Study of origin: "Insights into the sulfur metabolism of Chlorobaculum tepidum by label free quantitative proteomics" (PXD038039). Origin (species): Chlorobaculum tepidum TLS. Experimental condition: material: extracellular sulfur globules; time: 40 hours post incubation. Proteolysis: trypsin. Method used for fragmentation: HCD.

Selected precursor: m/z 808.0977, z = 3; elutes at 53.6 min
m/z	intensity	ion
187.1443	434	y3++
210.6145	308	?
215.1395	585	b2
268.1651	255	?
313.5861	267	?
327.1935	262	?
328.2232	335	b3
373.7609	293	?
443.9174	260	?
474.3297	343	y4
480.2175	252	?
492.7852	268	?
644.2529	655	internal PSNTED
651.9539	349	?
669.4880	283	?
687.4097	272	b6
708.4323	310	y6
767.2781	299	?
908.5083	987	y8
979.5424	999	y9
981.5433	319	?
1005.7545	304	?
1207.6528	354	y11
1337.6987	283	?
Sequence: TLLIM[Oxidation]VPSNTEDIAAEYATLLK
Confidence in the match: high
Mods: oxidation on M5
Formula: C108H180N24O36S
Calculated monoisotopic mass: 2421.2713 Da
Mass error: -0.0 ppm
Intensity explained: 57%
Organism: Chlorobaculum tepidum